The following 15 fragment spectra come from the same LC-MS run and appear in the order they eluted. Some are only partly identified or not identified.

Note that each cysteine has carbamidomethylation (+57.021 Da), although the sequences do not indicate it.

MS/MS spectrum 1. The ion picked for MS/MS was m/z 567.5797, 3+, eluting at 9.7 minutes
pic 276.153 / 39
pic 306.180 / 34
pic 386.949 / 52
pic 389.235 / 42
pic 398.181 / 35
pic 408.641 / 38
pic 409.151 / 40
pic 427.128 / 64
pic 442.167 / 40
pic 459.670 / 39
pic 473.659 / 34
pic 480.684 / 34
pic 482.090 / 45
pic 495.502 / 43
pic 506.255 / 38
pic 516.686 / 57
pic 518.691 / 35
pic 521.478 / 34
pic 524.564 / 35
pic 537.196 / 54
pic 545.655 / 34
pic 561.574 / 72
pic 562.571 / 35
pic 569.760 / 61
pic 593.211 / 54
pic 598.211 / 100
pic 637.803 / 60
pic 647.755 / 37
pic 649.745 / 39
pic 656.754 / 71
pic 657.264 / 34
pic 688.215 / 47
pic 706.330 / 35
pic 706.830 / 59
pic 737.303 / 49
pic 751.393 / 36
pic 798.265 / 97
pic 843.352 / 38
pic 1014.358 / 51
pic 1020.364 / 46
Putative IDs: {"ECHHHDFSYVIEK": "90%"}
Mods: only the fixed ones
Elemental formula: C75H105N21O23S
Matched intensity: 39%
Peak labels: 598.211 [b(9)-18^2], 798.265 [b(6)-18], 561.574 [parent-18^3], 656.754 [b(10)^2], 637.803 [y(10)^2], 706.830 [y(11)^2 M+1], 516.686 [b(8)-18^2], 389.235 [y(3)], 276.153 [y(2)], 408.641 [b(6)^2], 647.755 [b(10)-18^2], 706.330 [y(11)^2], 524.564 [y(12)^3]

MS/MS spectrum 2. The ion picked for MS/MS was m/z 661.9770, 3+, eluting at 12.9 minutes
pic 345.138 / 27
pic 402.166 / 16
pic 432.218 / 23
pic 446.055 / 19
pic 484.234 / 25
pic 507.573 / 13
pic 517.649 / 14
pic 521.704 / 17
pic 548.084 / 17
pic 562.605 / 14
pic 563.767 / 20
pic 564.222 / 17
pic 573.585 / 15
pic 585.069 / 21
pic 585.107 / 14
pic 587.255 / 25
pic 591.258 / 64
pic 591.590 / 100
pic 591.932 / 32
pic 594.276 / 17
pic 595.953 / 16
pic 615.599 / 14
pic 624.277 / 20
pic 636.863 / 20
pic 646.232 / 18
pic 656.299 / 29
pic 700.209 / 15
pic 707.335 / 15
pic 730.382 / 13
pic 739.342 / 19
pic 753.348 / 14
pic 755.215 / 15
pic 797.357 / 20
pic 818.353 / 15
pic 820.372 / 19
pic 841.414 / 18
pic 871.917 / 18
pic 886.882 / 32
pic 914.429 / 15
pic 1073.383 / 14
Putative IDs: {"LVHEDTYHMQQGLQER": "90%"}
Mods: none
Elemental formula: C84H130N26O28S
Matched intensity: 13%
Peak labels: 656.299 [parent-17^3], 432.218 [y(3)], 563.767 [y(9)^2], 841.414 [y(7)-17], 753.348 [y(12)^2], 730.382 [y(6)]

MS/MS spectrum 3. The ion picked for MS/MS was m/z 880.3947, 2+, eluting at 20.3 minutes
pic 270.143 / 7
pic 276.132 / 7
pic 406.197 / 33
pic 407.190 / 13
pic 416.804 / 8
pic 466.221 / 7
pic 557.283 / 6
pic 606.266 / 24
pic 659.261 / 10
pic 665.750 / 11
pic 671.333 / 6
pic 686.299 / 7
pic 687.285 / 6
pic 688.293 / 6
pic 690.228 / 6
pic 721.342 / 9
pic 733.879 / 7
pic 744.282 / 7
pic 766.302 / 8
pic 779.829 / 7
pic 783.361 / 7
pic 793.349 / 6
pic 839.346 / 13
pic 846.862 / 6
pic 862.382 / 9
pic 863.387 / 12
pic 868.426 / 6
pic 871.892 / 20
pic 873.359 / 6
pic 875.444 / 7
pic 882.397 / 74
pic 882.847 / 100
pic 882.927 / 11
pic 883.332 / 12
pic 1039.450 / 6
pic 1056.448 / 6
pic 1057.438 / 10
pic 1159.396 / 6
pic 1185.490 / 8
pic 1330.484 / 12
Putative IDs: {"VSSISTEDGYTDVSSGR": "90%"}
Mods: none
Elemental formula: C71H114N20O32
Matched intensity: 17%
Peak labels: 406.197 [y(4)], 871.892 [parent-17^2], 721.342 [y(7)], 1185.490 [y(11)], 1056.448 [y(10)], 557.283 [b(6)-18], 1039.450 [b(10)], 687.285 [y(13)^2]

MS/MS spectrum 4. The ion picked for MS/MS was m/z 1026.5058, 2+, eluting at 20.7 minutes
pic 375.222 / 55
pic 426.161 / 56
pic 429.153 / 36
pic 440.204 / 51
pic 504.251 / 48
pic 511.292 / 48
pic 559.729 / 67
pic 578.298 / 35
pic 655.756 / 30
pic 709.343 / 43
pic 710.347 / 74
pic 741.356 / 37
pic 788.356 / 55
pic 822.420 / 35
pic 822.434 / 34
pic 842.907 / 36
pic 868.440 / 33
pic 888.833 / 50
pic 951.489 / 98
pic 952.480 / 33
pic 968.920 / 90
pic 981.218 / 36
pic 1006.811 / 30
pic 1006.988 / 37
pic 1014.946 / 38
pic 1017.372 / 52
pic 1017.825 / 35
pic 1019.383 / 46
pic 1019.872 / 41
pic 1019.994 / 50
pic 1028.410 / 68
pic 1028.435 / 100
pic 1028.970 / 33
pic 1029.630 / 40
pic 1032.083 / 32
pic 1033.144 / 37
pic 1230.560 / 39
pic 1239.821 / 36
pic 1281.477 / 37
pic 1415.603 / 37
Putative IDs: {"LQQHAMIENQAGQVEIDK": "90%"}
Mods: none
Elemental formula: C86H142N26O30S
Matched intensity: 14%
Peak labels: 951.489 [b(8)], 375.222 [y(3)], 709.343 [b(6)], 578.298 [b(5)], 822.434 [b(7)]

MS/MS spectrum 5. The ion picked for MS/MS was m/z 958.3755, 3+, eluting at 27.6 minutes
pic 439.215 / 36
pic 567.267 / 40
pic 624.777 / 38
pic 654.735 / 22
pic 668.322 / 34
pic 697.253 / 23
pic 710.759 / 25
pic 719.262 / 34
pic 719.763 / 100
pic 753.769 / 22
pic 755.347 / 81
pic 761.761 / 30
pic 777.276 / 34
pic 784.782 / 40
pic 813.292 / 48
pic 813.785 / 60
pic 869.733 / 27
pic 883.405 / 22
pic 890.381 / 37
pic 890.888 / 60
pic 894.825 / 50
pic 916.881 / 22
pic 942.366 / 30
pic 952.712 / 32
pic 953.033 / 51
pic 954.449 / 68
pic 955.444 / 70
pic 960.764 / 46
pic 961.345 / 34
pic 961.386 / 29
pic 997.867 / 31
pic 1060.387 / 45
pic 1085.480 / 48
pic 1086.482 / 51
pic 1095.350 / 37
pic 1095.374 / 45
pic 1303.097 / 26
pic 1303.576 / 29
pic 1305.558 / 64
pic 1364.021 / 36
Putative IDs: {"GKDTCEEDCPGSTMGYMAQSTQYEK": "99%"}
Mods: only the fixed ones
Elemental formula: C115H177N31O47S4
Matched intensity: 54%
Peak labels: 755.347 [y(6)], 955.444 [y(8) M+1], 954.449 [y(8)], 1305.558 [y(11)], 1086.482 [y(9) M+1], 894.825 [b(16)^2], 1085.480 [y(9)], 813.292 [b(15)^2], 1095.374 [b(9)], 567.267 [y(4)], 784.782 [b(14)^2], 624.777 [y(10)^2], 439.215 [y(3)], 1364.021 [b(24)^2], 719.262 [b(13)^2], 668.322 [y(5)], 952.712 [parent-17^3], 961.386 [y(17)-17^2], 710.759 [b(13)-17^2], 883.405 [y(7)]

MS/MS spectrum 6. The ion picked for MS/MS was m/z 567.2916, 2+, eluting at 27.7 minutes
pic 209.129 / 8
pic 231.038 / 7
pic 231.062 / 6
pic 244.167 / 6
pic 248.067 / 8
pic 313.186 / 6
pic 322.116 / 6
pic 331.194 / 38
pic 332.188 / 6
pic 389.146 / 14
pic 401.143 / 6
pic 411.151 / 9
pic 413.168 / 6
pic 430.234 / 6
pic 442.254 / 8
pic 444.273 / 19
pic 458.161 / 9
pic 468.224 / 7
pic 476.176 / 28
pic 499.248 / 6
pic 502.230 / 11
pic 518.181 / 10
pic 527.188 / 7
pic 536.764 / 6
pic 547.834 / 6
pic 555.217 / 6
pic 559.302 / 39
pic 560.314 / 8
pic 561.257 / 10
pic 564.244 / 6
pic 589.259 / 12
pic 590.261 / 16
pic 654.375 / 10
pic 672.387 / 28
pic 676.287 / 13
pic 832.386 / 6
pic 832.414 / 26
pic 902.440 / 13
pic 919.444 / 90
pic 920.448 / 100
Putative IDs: {"TLSCIDLSPK": "99%"}
Mods: only the fixed ones
Elemental formula: C48H84N12O17S
Matched intensity: 67%
Peak labels: 920.448 [y(8) M+1], 919.444 [y(8)], 559.302 [y(5)], 331.194 [y(3)], 672.387 [y(6)], 476.176 [int(SCID)], 832.414 [y(7)], 444.273 [y(4)], 389.146 [int(CID)], 502.230 [int(CIDL)], 654.375 [y(6)-18], 248.067 [int(SC)], 313.186 [y(3)-18], 244.167 [y(2)]

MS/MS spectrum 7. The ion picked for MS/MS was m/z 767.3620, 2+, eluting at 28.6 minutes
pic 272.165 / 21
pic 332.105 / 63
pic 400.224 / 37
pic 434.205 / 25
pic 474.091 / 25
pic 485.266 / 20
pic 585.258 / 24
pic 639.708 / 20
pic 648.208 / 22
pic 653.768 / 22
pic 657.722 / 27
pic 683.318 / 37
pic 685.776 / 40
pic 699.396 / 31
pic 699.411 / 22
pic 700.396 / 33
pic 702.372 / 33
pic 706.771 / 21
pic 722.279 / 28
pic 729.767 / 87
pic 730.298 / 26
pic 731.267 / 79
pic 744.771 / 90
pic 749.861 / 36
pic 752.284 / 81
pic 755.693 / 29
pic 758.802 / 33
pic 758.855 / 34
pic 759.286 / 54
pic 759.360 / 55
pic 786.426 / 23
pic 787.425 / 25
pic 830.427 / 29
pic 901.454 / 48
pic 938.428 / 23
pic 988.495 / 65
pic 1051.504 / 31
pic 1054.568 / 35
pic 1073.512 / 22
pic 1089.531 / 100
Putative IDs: {"SDELTSDSPVQDIK": "90%"}
Mods: none
Elemental formula: C63H104N16O28
Matched intensity: 28%
Peak labels: 1089.531 [y(10)], 988.495 [y(9)], 332.105 [b(3)], 759.360 [parent-17^2 M+1], 901.454 [y(8)], 758.855 [parent-17^2], 699.396 [y(6)], 786.426 [y(7)], 485.266 [y(4)-18]

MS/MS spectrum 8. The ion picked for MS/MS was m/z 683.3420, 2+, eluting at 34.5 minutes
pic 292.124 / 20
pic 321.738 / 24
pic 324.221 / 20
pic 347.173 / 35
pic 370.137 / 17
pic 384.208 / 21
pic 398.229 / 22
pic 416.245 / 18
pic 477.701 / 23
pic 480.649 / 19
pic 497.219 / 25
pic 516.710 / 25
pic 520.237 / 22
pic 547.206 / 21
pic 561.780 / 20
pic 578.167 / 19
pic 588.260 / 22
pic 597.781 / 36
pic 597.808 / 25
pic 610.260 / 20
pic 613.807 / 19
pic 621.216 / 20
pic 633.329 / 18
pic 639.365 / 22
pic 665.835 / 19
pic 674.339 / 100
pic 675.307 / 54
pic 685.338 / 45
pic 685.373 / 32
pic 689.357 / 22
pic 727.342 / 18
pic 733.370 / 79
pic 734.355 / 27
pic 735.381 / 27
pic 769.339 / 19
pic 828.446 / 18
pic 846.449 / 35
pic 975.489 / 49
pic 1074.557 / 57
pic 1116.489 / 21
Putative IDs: {"QYVELTDLEQK": "90%"}
Mods: none
Elemental formula: C60H96N14O22
Matched intensity: 37%
Peak labels: 674.339 [parent-18^2], 733.370 [y(6)], 1074.557 [y(9)], 975.489 [y(8)], 846.449 [y(7)], 734.355 [b(6)], 520.237 [b(4)], 292.124 [b(2)], 828.446 [y(7)-18], 633.329 [b(5)]

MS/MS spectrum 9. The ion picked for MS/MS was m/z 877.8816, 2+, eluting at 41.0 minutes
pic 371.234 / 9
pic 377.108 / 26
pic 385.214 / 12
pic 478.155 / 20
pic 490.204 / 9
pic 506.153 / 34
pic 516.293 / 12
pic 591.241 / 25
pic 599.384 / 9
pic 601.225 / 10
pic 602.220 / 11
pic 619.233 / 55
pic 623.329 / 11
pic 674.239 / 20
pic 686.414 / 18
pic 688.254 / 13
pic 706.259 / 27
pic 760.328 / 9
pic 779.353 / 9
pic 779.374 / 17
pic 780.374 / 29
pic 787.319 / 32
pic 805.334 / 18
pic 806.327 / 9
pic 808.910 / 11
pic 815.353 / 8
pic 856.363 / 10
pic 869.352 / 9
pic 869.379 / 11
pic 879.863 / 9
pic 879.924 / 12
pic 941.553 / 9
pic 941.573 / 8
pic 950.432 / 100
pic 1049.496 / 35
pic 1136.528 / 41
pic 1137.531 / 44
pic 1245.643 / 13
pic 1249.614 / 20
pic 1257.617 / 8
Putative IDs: {"CSEELSVGNPEGAFMK": "90%"}
Mods: only the fixed ones
Elemental formula: C73H115N19O27S2
Matched intensity: 67%
Peak labels: 950.432 [y(9)], 619.233 [b(5)], 1137.531 [y(11) M+1], 1136.528 [y(11)], 1049.496 [y(10)], 506.153 [b(4)], 787.319 [b(7)-18], 706.259 [b(6)], 377.108 [b(3)], 591.241 [a(5)], 478.155 [a(4)], 1249.614 [y(12)], 805.334 [b(7)], 779.374 [y(7)], 688.254 [b(6)-18], 869.379 [parent-17^2], 601.225 [b(5)-18]

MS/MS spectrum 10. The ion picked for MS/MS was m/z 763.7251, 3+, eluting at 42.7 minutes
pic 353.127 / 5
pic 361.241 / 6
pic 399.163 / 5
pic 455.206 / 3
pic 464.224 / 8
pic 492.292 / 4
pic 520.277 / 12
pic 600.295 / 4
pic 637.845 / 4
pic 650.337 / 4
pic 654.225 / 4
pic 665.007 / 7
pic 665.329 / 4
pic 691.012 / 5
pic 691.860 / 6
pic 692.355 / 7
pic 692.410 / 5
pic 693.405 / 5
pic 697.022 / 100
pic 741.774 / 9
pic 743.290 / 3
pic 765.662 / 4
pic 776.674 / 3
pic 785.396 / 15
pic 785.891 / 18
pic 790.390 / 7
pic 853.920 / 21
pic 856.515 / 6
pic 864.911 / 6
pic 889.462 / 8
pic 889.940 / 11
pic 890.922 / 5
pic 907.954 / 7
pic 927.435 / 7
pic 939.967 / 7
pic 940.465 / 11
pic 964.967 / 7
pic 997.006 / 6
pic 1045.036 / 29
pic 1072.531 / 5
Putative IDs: {"SLPITAHPEVFGLHENADITK": "90%"}
Mods: none
Elemental formula: C103H161N27O32
Matched intensity: 62%
Peak labels: 697.022 [y(19)^3], 1045.036 [y(19)^2], 853.920 [y(15)^2], 785.891 [y(14)^2 M+1], 785.396 [y(14)^2], 940.465 [y(17)^2 M+1], 464.224 [y(8)^2], 889.462 [y(16)^2], 927.435 [y(8)], 939.967 [y(17)^2], 790.390 [y(7)], 964.967 [b(18)^2], 361.241 [y(3)]

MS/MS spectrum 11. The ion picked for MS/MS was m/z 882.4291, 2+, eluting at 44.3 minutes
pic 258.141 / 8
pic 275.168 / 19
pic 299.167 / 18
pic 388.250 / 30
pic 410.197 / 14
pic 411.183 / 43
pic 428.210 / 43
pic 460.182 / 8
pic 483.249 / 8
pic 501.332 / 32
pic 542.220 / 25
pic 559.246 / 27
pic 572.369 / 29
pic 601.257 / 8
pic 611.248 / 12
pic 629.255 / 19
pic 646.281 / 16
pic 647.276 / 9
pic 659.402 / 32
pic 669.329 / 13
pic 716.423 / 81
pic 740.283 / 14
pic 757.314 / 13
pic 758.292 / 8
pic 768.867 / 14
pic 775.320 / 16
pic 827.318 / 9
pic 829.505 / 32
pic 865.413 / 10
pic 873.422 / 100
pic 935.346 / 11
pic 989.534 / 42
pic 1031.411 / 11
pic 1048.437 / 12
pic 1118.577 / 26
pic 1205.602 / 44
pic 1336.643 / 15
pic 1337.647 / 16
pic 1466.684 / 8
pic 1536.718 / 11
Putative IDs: {"QVAEMSECLGSALIQK": "99%"}
Mods: only the fixed ones
Elemental formula: C73H126N20O26S2
Matched intensity: 90%
Peak labels: 873.422 [parent-18^2], 716.423 [y(7)], 1205.602 [y(11)], 411.183 [b(4)-17], 428.210 [b(4)], 989.534 [y(9)], 829.505 [y(8)], 659.402 [y(6)], 501.332 [y(4)], 388.250 [y(3)], 572.369 [y(5)], 559.246 [b(5)], 1118.577 [y(10)], 542.220 [b(5)-17], 275.168 [y(2)], 629.255 [b(6)-17], 299.167 [b(3)], 775.320 [b(7)], 646.281 [b(6)], 1337.647 [y(12) M+1], 1336.643 [y(12)], 768.867 [y(14)^2], 410.197 [b(4)-18], 757.314 [b(7)-18], 1048.437 [b(9)], 1031.411 [b(9)-17], 1536.718 [y(14)], 935.346 [b(8)], 460.182 [int(ECLG)], 258.141 [y(2)-17], 758.292 [b(7)-17]

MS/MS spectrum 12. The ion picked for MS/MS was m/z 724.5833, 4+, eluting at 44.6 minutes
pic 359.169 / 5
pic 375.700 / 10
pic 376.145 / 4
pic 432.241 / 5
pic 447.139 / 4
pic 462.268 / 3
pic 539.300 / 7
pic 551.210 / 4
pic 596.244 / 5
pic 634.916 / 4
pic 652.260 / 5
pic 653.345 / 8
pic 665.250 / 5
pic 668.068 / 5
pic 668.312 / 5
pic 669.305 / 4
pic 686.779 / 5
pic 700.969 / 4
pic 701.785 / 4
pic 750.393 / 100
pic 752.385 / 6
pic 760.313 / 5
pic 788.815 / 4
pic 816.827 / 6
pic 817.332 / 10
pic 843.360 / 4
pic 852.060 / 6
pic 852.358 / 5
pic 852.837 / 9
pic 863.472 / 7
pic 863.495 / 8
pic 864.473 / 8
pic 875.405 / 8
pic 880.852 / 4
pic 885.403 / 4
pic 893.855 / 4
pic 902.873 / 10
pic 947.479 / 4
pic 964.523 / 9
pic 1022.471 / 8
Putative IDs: {"LDPYDSSEDDKEYVGFATLPNQVHR": "60%"}
Peak labels: 750.393 [y(6)], 375.700 [y(6)^2], 964.523 [y(8)], 653.345 [y(5)], 864.473 [y(7) M+1], 863.472 [y(7)], 539.300 [y(4)], 760.313 [b(7)-18], 432.241 [y(7)^2], 376.145 [int(DPY)]

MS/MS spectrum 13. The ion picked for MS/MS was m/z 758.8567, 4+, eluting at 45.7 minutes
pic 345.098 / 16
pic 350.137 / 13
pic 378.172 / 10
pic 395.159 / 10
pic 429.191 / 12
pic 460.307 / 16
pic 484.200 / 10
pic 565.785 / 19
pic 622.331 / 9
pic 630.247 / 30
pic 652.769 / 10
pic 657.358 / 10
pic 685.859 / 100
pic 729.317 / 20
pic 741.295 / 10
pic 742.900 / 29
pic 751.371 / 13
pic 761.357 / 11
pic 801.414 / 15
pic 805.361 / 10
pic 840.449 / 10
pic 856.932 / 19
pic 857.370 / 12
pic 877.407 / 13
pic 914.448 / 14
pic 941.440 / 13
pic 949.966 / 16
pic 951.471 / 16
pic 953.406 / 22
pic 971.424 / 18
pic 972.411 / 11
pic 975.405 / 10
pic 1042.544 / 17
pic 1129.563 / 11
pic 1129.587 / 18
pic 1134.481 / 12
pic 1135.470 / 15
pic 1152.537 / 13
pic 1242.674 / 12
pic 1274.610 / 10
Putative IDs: {"VGDTPCVGAGGYADNDIGAISTTGHGESILK": "90%"}
Mods: only the fixed ones
Elemental formula: C127H202N36O48S
Matched intensity: 59%
Peak labels: 685.859 [y(14)^2], 630.247 [b(6)], 953.406 [b(11)-18], 729.317 [b(7)], 856.932 [y(17)^2], 971.424 [b(11)], 1129.587 [y(11)], 1042.544 [y(10)], 345.098 [int(DND)], 949.966 [y(19)^2], 460.307 [y(4)], 914.448 [y(18)^2], 941.440 [y(19)-17^2], 1152.537 [y(24)^2], 1134.481 [b(12)], 1242.674 [y(12)], 857.370 [b(9)], 840.449 [y(8)], 657.358 [y(13)^2]

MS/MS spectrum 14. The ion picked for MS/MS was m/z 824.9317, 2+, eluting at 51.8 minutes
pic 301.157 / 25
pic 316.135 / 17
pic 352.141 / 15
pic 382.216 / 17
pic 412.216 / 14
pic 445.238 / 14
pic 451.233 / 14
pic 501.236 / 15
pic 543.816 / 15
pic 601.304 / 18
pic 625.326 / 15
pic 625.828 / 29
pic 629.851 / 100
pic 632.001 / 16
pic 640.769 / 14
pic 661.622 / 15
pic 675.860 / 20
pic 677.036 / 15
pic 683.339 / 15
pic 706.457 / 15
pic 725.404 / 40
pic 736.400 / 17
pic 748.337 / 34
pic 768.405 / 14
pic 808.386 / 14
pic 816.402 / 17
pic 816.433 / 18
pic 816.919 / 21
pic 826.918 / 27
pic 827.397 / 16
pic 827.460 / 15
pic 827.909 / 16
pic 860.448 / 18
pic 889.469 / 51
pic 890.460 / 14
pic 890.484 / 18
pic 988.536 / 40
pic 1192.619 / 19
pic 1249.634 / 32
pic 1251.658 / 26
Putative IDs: {"NSVVGGFVSHYLLEK": "90%"}
Mods: none
Elemental formula: C76H117N19O22
Matched intensity: 19%
Peak labels: 889.469 [y(7)], 988.536 [y(8)], 1249.634 [y(11)], 1192.619 [y(10)], 625.326 [y(11)^2], 445.238 [y(7)^2]

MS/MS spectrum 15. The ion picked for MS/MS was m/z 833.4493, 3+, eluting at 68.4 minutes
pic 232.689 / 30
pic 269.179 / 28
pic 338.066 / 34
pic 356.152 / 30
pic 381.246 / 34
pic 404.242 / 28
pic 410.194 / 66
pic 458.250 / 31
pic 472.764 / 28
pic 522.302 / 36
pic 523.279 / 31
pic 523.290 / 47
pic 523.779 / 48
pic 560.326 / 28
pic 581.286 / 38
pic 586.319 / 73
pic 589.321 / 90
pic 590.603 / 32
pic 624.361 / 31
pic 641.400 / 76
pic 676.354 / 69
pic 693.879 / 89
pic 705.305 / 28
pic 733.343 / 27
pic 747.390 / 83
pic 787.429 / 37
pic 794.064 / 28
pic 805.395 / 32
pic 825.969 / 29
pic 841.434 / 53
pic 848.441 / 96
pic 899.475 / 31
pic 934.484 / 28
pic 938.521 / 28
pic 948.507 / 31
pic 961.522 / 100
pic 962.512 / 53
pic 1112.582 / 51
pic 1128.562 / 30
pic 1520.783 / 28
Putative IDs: {"FLDPLPASGITPGATVLTASGQTVGK": "90%"}
Mods: none
Elemental formula: C112H184N28O36
Matched intensity: 46%
Peak labels: 961.522 [y(10)], 848.441 [y(9)], 589.321 [y(6)], 693.879 [y(15)^2], 747.390 [y(8)], 586.319 [b(5)], 676.354 [y(7)], 841.434 [b(8)], 1112.582 [b(11)], 948.507 [y(21)-17^2], 523.279 [int(PLPASG)], 899.475 [y(20)-18^2], 404.242 [y(4)]

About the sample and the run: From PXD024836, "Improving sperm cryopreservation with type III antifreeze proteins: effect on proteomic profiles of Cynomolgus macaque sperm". Sample conditions: organism: Macaca fascicularis; material: sperm. Proteolysis: trypsin. The measurements were made on timsTOF Pro.